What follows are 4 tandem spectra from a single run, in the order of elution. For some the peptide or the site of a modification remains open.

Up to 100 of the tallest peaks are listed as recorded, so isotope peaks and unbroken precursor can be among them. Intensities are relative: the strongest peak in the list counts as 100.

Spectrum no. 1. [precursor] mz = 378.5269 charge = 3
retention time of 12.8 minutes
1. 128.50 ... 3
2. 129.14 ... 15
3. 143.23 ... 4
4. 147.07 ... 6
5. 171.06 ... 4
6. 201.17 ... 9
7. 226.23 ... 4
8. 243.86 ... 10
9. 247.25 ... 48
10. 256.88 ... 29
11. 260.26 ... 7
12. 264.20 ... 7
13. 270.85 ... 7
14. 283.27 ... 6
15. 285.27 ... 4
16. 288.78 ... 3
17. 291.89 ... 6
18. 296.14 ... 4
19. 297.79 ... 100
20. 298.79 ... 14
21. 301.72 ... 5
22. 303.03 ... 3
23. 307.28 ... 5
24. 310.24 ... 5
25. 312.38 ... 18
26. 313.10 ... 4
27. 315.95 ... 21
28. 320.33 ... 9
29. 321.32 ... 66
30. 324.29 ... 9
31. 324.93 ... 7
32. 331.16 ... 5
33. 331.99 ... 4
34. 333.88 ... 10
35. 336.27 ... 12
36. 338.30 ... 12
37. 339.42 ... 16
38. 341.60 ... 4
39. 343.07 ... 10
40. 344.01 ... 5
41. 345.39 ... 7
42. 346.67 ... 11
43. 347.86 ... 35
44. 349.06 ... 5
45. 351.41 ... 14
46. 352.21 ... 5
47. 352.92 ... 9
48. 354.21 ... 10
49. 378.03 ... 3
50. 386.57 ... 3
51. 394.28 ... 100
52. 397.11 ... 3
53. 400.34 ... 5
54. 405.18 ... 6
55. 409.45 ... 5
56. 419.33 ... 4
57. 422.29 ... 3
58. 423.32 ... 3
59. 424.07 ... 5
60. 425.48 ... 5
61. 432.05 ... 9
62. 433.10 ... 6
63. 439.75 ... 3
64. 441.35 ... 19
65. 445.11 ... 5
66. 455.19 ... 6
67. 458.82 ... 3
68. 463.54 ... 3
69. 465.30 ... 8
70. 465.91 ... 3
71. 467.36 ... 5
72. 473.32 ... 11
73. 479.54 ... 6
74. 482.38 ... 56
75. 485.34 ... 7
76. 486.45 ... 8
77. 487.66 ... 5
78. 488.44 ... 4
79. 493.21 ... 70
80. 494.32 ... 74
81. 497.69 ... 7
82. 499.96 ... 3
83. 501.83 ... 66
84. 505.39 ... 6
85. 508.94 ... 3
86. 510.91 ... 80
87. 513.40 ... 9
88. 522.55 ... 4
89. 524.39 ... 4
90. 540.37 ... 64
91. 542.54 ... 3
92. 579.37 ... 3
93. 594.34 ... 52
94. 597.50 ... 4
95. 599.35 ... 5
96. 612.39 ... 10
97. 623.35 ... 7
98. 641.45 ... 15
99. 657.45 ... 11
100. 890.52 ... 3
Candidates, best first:
  (cam)-LHGKTTYEK	medium
Peaks accounted for: 129.14 is y1-H2O; 147.07 is y1; 171.06 is b1; 247.25 is b4++; 297.79 is b5++; 312.38 is y5-H2O++; 321.32 is y5++; 339.42 is b6-H2O++; 473.32 is y8-H2O++; 482.38 is y8++; 493.21 is b4; 494.32 is b8++; 540.37 is y4; 594.34 is b5; 641.45 is y5

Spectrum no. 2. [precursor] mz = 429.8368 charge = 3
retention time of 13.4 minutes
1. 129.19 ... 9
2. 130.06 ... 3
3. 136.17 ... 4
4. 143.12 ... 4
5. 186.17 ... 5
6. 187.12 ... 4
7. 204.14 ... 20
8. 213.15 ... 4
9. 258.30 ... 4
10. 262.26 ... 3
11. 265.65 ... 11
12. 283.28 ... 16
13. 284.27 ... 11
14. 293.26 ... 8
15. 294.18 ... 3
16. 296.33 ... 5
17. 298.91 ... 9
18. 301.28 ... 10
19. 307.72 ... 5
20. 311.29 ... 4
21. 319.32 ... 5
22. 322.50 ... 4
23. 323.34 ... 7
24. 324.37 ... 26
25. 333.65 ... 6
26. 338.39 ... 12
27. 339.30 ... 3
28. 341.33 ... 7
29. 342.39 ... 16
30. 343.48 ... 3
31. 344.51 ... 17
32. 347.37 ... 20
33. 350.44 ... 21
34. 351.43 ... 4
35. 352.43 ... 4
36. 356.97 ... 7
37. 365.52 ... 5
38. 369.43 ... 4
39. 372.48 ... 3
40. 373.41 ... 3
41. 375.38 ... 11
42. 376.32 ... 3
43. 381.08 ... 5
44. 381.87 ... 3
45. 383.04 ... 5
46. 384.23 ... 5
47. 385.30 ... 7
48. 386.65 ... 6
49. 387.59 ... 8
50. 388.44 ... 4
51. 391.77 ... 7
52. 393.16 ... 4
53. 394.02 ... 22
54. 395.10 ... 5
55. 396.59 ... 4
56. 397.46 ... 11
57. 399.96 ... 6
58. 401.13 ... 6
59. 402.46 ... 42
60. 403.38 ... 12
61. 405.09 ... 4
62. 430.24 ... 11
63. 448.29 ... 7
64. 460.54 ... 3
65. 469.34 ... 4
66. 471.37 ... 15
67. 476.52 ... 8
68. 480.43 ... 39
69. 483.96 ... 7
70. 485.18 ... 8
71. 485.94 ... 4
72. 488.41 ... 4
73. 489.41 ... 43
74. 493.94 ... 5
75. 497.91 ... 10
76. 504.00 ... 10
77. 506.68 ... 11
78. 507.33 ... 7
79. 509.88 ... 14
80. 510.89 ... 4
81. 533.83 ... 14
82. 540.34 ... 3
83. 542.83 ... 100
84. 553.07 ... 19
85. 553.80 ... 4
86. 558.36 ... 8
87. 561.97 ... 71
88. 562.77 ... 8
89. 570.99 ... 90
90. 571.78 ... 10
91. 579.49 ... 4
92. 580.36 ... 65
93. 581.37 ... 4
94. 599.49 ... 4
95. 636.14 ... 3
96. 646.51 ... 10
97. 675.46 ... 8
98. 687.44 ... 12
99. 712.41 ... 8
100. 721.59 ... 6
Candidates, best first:
  FYHPEKEDGK and a calcium ion in place of two protons (+37.947 Da), position not fixed by the fragments	fairly high
Organism: Homo sapiens
Peaks accounted for: 129.19 is y1-H2O; 136.17 is Imm-Y; 204.14 is y2; 311.29 is b2; 480.43 is y8-H2O++; 489.41 is y8++; 533.83 is b8-H2O++; 542.83 is b8++; 570.99 is y9++

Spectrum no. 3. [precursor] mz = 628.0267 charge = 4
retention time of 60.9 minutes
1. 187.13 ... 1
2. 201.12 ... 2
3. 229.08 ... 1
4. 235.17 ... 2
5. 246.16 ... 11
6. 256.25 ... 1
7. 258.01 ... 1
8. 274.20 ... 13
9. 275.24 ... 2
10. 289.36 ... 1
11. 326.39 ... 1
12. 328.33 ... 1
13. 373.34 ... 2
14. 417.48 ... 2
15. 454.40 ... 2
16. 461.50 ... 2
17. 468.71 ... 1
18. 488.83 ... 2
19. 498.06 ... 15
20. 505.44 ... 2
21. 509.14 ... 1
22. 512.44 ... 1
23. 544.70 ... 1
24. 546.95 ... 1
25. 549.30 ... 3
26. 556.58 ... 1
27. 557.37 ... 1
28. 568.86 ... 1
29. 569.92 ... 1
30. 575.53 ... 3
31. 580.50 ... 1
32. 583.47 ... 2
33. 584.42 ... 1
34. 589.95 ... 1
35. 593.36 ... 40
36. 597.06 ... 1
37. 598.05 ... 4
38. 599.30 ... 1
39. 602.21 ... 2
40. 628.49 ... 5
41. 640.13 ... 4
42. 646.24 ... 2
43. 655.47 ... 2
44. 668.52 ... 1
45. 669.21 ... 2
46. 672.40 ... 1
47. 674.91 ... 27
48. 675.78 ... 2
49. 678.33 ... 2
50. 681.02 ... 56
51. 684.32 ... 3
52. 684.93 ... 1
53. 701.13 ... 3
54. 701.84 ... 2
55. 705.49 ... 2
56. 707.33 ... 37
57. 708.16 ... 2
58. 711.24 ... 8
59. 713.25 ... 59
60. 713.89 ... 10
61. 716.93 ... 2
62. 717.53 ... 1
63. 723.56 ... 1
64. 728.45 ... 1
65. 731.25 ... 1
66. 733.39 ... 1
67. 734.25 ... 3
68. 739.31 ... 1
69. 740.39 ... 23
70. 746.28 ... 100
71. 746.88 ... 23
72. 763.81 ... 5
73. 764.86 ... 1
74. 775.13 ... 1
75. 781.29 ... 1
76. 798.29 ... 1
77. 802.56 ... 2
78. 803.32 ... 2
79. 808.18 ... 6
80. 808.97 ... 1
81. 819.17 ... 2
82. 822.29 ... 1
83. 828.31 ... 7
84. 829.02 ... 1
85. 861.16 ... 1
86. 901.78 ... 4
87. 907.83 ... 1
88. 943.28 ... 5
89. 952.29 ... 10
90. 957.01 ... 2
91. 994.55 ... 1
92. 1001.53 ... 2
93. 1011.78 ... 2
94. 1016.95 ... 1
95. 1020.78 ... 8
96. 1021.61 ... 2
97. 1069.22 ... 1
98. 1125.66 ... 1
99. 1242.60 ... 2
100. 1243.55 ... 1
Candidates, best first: unknown

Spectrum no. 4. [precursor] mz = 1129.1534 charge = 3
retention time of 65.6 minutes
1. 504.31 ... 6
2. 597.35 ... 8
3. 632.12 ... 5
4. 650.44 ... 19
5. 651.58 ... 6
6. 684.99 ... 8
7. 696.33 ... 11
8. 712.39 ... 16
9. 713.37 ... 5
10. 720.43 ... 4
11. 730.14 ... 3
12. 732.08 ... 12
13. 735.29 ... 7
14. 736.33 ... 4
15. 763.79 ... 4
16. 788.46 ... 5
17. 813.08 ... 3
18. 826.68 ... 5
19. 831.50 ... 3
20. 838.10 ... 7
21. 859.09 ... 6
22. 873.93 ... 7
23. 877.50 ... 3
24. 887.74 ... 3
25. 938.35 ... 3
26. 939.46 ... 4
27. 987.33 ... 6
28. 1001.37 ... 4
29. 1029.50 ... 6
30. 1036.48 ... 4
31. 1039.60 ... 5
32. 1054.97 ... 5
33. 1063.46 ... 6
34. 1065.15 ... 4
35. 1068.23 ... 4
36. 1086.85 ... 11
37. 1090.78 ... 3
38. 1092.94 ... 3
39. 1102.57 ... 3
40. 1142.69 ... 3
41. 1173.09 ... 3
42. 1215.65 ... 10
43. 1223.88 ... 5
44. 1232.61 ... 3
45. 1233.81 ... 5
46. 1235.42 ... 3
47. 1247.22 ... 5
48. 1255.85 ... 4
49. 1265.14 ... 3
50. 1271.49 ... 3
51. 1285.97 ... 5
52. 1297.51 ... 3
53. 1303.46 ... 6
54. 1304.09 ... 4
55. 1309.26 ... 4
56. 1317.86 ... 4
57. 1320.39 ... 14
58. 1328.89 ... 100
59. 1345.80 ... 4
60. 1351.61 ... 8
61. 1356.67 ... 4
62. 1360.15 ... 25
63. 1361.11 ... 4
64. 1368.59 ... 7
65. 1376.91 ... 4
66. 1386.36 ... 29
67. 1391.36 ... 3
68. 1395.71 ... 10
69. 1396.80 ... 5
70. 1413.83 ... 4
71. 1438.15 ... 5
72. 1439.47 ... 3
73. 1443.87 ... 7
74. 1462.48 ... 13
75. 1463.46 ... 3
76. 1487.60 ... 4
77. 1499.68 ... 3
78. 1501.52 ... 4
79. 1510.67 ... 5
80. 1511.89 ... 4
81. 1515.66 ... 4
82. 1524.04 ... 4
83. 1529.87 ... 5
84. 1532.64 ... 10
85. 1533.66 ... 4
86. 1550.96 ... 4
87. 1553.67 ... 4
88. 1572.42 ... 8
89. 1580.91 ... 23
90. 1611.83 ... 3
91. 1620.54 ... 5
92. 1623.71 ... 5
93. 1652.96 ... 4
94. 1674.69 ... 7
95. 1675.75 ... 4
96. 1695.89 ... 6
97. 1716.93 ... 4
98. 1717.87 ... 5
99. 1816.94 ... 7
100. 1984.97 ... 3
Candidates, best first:
  QPNC(cam)DDPETEEAALVAIDYINQNLPWGYK plus a sodium ion in place of a proton (+21.982 Da), site not determined	fairly high
Organism: Homo sapiens
Peaks accounted for: 650.44 is y5; 651.58 is y5 13C; 712.39 is b6-H2O; 713.37 is b6-H2O 13C; 730.14 is b6; 859.09 is y14++; 877.50 is y7; 938.35 is b8-H2O; 1215.65 is y21++ or y10-NH3; 1232.61 is y10; 1297.51 is b11-H2O; 1328.89 is y23++; 1386.36 is y24++ or b12; 1395.71 is y11; 1396.80 is y11 13C; 1439.47 is b13-H2O; 1443.87 is y25++; 1532.64 is y12; 1533.66 is y12 13C; 1580.91 is y27++; 1716.93 is y14; 1717.87 is y14 13C

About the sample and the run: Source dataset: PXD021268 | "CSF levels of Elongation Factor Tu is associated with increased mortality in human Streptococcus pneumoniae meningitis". The biological source of the sample is Homo sapiens. Conditions of this sample: material: cerebrospinal fluid; clinical group: pneumococcal meningitis; time: hospital admission, before antibiotics. Protease for the digest: trypsin. Mass spectrometer LTQ Orbitrap, fragmentation CID. Expect fragment mass errors of up to 0.5 m/z.